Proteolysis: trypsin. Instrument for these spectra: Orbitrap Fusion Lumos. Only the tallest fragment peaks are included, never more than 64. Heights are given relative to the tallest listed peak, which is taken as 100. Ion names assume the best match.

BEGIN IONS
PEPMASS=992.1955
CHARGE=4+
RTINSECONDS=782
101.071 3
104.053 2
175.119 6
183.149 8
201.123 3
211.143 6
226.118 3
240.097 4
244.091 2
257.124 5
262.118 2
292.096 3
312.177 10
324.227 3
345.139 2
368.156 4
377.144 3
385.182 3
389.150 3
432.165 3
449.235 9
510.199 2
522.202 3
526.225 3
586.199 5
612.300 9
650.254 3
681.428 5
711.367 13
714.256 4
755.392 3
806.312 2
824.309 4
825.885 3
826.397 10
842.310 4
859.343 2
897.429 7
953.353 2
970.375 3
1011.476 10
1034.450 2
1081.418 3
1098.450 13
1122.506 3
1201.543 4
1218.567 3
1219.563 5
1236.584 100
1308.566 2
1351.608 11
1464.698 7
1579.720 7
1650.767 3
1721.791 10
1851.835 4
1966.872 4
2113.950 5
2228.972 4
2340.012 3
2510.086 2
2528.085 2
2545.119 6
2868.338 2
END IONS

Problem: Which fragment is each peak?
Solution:
m/z 101.071: Q immonium
m/z 104.053: M immonium
m/z 175.119: y1
m/z 183.149: int PL-CO
m/z 201.123: int LS
m/z 211.143: int PL
m/z 226.118: int QP
m/z 244.091: int QD
m/z 257.124: int QQ
m/z 262.118: int FN
m/z 292.096: b3
m/z 312.177: y2
m/z 324.227: int PLL
m/z 345.139: int TQD
m/z 377.144: int DFN
m/z 385.182: int QQQ
m/z 389.150: int MAAD
m/z 449.235: y3
m/z 522.202: b5-CH4SO
m/z 526.225: int PQNAD
m/z 586.199: b5
m/z 612.300: y4
m/z 650.254: b6-CH4SO
m/z 711.367: y5
m/z 714.256: b6
m/z 824.309: b7-H2O
m/z 825.885: y14++
m/z 826.397: y6
m/z 842.310: b7
m/z 897.429: y7
m/z 953.353: b8-NH3
m/z 970.375: b8
m/z 1011.476: y8
m/z 1081.418: b9-NH3
m/z 1122.506: y9-NH3
m/z 1218.567: y10-H2O
m/z 1219.563: y10-NH3
m/z 1236.584: y10
m/z 1308.566: b11
m/z 1351.608: y11
m/z 1464.698: y12
m/z 1579.720: y13
m/z 1650.767: y14
m/z 1721.791: y15
m/z 1966.872: y17
m/z 2113.950: b18
m/z 2228.972: y19
m/z 2340.012: y20-NH3
m/z 2528.085: y22-NH3
m/z 2545.119: y22
m/z 2868.338: y25

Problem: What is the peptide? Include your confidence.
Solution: GSM(+15.99)YMQQQQPLLSTQDFNMAADIDPQNADVYHHR
Estimated probability: 90%
Also possible: GSMYM(+15.99)QQQQPLLSTQDFNMAADIDPQNADVYHHR, probability 5%
Too few site-determining ions to place the modification firmly.

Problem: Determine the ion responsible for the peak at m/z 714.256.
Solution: The peak at m/z 714.256 is assigned to b6, which represents the first 6 residues (GSMYMQ), charge 1+.

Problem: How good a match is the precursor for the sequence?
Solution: The calculated m/z equals 992.1965; accordingly, the error equals -1.0 ppm.

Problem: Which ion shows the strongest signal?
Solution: m/z 1236.584 is y10: the last 10 residues (PQNADVYHHR), charge 1+.